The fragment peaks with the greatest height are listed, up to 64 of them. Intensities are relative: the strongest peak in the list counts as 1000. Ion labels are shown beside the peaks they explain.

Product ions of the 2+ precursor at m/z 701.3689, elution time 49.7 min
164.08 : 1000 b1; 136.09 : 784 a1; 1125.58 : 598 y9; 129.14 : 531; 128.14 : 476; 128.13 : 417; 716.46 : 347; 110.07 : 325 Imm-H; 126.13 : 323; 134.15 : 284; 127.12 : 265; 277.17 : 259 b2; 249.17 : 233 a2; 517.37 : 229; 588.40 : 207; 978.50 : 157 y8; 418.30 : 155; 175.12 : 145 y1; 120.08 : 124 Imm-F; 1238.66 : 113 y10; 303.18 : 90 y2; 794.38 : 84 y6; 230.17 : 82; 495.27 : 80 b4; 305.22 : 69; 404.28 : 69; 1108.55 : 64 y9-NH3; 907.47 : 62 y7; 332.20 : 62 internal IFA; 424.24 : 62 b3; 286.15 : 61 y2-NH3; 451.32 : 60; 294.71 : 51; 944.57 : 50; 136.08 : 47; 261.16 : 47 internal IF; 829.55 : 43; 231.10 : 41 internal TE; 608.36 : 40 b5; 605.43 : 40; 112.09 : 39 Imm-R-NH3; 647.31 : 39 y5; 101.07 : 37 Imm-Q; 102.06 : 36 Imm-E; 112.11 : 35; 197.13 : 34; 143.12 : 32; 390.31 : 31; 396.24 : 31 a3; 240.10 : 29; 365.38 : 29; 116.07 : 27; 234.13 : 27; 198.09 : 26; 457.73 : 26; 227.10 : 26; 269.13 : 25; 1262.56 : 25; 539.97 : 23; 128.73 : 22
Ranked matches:
1. [+26.0157]-HIFALFNTEQR: 0.80

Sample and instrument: Organism(s): Mus musculus. Sample conditions: material: medial prefrontal cortex. Proteins were cut into peptides with trypsin. Acquisition was done on Orbitrap Fusion Lumos.